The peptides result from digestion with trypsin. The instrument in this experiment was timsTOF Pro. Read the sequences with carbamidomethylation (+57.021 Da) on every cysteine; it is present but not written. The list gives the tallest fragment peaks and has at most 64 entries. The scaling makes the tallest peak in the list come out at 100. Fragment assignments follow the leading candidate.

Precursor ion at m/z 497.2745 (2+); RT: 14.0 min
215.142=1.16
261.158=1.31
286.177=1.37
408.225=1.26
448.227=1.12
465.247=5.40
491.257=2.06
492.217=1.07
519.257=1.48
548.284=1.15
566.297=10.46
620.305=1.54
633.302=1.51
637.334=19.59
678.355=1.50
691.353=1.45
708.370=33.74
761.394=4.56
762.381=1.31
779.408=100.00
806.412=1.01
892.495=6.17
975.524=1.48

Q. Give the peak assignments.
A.
y2: 261.16
y3: 408.23
y4: 465.25
y5: 566.30
y6: 637.33
y7: 708.37
y8: 779.41
y9: 892.50
b2: 215.14
b3: 286.18
y4-NH3: 448.23
y5-H2O: 548.28
y6-NH3: 620.31
y7-NH3: 691.35
y8-H2O: 761.39
y8-NH3: 762.38

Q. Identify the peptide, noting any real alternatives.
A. TLAAATGFNK
Match confidence: firm

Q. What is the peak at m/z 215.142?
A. The m/z 215.142 peak is b2, meaning the first 2 residues (TL), charge 1+.